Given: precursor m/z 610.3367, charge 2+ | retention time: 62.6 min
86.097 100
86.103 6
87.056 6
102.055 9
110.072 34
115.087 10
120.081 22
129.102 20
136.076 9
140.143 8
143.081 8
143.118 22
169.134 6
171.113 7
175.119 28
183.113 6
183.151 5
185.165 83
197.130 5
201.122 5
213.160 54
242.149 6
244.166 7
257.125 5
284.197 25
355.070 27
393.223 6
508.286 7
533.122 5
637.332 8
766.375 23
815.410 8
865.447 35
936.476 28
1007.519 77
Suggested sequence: VLAAVEELGYR
Estimated confidence: 0.99
Modified residues: none; Mass error: -1.6 ppm; Bond coverage: 7 of 10; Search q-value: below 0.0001; Observed mass: 1218.659 Da
Peak identities: [(175.119, "y1"), (508.286, "y4"), (637.332, "y5"), (766.375, "y6"), (865.447, "y7"), (936.476, "y8"), (1007.519, "y9"), (213.160, "b2"), (284.197, "b3"), (185.165, "a2"), (115.087, "internal AA-CO"), (143.081, "internal AA"), (143.118, "internal AV-CO"), (171.113, "internal AV"), (242.149, "internal AAV"), (86.097, "imm. L/I"), (102.055, "imm. E"), (136.076, "imm. Y")]

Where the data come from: The sample was obtained from Microbacterium sp. The sample: strain: HG3. Digestion protease: trypsin. Mass spectrometer used: Q Exactive HF.